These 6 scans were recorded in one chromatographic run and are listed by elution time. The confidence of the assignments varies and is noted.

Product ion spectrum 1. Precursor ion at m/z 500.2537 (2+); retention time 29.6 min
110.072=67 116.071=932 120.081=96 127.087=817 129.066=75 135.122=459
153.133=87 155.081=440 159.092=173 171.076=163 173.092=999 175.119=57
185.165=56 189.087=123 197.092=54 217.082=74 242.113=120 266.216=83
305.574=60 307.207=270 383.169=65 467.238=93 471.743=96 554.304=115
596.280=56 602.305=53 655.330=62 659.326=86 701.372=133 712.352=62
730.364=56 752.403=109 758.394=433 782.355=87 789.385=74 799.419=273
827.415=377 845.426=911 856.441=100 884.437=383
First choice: GPSGFRGPAGP
Estimated confidence: confident, 99%
Bond coverage: 9 of 10
Taxon: Mus musculus
Cleavage: one end was not made by the enzyme
Stretches of unproven order: P8-A9
Fragment matches: 173.09 y2 | 116.07 y1 | 845.43 y9 | 127.09 a2 | 155.08 b2 | 758.39 y8 | 884.44 b10 | 827.42 b9 | 799.42 a9 | 701.37 y7 | 242.11 b3 | 554.30 y6 | 856.44 a10 | 120.08 imm(F) | 471.74 y10^2 | 659.33 b7 | 129.07 int AG | 602.31 b6

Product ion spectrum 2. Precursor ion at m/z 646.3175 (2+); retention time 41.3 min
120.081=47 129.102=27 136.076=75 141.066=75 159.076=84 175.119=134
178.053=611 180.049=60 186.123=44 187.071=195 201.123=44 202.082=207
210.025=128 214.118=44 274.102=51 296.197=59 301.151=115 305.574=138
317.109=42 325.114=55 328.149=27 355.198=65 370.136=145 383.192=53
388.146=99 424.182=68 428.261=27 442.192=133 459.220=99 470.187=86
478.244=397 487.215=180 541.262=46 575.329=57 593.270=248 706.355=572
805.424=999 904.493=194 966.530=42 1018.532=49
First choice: ADSNVVLDTAMR
Estimated confidence: confident, 99%
Bond coverage: 8 of 11
Cleavage: one end was not made by the enzyme
Stretches of unproven order: A1-D2, T9-M11
Fragment matches: 805.42 y7 | 706.36 y6 | 478.24 y4 | 593.27 y5 | 202.08 int SN | 187.07 b2 | 904.49 y8 | 487.22 b5 | 370.14 b4-H2O | 175.12 y1 | 301.15 int SNV | 459.22 a5 | 388.15 b4 | 470.19 b5-NH3 | 159.08 a2 | 274.10 b3 | 1018.53 y9 | 214.12 int NV | 186.12 int NV-CO | 317.11 int DSN

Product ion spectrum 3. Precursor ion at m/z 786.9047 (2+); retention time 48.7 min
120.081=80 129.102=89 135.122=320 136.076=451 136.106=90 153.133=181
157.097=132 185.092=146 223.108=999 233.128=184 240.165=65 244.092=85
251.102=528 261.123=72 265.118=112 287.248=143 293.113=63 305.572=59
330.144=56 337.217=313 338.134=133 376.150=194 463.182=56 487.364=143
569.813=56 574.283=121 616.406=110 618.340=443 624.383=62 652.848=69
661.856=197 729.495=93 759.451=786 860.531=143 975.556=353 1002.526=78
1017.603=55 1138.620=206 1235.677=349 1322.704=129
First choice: SYSPYDMLESIK(+6)K(+6)
Estimated confidence: confident, 99%
Bond coverage: 10 of 12
Taxon: Mus musculus
Stretches of unproven order: S1-Y2, S10-I11
Fragment matches: 223.11 a2 | 251.10 b2 | 136.08 imm(Y) | 618.34 y10^2 | 975.56 y8 | 1235.68 y10 | 135.12 y1-H2O | 1138.62 y9 | 661.86 y11^2 | 376.15 int PYD | 233.13 int PY-CO | 153.13 y1 | 185.09 int SP | 860.53 y7 | 287.25 y2 | 487.36 y4 | 338.13 b3 | 157.10 int SP-CO | 1322.70 y11 | 616.41 y5 | 729.50 y6 | 136.11 y1-NH3 | 261.12 int PY | 652.85 y11-H2O^2 | 463.18 int SPYD | 569.81 y9^2

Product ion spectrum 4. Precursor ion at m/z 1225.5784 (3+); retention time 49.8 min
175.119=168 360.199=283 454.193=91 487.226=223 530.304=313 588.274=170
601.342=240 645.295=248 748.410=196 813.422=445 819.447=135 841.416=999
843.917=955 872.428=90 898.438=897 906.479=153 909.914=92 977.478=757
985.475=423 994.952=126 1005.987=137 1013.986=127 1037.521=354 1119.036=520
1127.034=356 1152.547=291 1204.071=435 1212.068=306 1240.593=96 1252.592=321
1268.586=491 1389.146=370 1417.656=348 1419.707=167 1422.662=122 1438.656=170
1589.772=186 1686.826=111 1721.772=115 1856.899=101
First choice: GRSGETGPVGP(ox)P(ox)GSP(ox)GP(ox)P(ox)GPP(ox)GPP(ox)GPGIDMSAFAGLGQR
Estimated confidence: leaning, 65%
Not ruled out: GRSGETGPVGP(ox)P(ox)GSP(ox)GP(ox)P(ox)GPP(ox)GPPGP(ox)GIDMSAFAGLGQR (doubtful, 5%)
Fragment matches for the leading candidate: 841.42 b9 | 843.92 y17^2 | 898.44 b10 | 977.48 y20^2 | 1119.04 y23^2 | 1268.59 b14 | 813.42 a9 | 1204.07 y25^2 | 1389.15 y29^2 | 1037.52 y10 | 1417.66 y30^2 | 530.30 y5 | 1152.55 y11 | 360.20 y3 | 645.30 b7 | 601.34 y6 | 487.23 b5 | 748.41 y7 | 1589.77 y16 | 588.27 b6 | 1438.66 b16 | 175.12 y1 | 1419.71 y14 | 906.48 y9 | 1005.99 y21^2 | 819.45 y8 | 994.95 b22^2 | 1721.77 b19 | 1686.83 y17 | 1856.90 y19 | 1240.59 a14 | 909.91 b20^2 | 454.19 int P(ox)GP(ox)P(ox)G | 872.43 y18^2

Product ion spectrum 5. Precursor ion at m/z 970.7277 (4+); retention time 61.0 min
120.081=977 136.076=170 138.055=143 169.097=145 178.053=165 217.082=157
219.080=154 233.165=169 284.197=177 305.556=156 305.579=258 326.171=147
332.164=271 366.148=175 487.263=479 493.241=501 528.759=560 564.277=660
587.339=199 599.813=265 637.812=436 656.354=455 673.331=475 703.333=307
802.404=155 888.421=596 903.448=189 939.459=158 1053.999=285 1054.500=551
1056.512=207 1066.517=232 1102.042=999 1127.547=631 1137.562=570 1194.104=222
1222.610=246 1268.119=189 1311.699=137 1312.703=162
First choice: HPPLAAADDPAAFAM(ox)LAPLDALGHNYGVYTVTDQSPR with an M+1 precursor
Estimated confidence: confident, 98%
Bond coverage: 16 of 36
Taxon: Mus musculus
Stretches of unproven order: H1-D9, P18-D20, A21-Y26, G27-V28, T32-D33, Q34-R37
Fragment matches: 1102.04 y20^2 | 120.08 imm(F) | 564.28 b12^2 | 1127.55 b12 | 888.42 b9 | 1137.56 y21^2 | 528.76 b11^2 | 493.24 b10^2 | 487.26 y4 | 673.33 b14^2 | 637.81 b13^2 | 703.33 y6 | 332.16 int AM(ox)L | 1222.61 y11 | 1066.52 y9 | 1194.10 y22^2 | 1056.51 b11 | 903.45 y8 | 366.15 int FAM(ox) | 136.08 imm(Y) | 939.46 y17^2 | 217.08 int TD | 802.40 y7 | 219.08 int AM(ox) | 326.17 int PLD | 169.10 int PA

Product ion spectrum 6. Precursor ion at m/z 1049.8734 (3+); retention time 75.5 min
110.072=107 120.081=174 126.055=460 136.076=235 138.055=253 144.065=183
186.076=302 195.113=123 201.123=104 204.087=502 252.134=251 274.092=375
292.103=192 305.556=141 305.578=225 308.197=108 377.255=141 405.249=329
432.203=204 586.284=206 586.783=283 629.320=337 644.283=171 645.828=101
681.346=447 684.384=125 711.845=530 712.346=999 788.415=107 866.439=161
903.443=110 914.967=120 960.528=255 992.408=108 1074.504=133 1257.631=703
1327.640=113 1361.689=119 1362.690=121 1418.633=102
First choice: DLRWLYLSENALSSLQPGSLDDVENLAK with an M+1 precursor
Estimated confidence: fairly confident, 90%
Bond coverage: 7 of 27
Taxon: Mus musculus
Stretches of unproven order: D1-L5, Y6-L7, S8-N10, L12-Q16, P17-L20, D22-K28
Fragment matches: 1257.63 y12 | 681.35 b11^2 | 629.32 y12^2 | 960.53 b7 | 136.08 imm(Y) | 684.38 b5 | 1362.69 b11 13C | 1361.69 b11 | 903.44 y8 | 788.42 y7 | 201.12 a2 | 645.83 b10^2

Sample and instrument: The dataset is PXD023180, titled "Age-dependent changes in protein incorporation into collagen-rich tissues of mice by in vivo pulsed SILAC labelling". Species of origin: Mus musculus. Bone/cartilage: DTT/IAA, 4 M GuHCl, trypsin; plasma and cryomilled skin: urea/SDS extraction, methanol/chloroform precipitation, trypsin; C18 SPE. Nano-LC (50 cm EASY-Spray, 60 min gradient) on Orbitrap Fusion Lumos or Q Exactive HF. Sample details: treatment: pulsed SILAC heavy lysine diet. Digestion enzyme: trypsin. Fragmentation technique: HCD.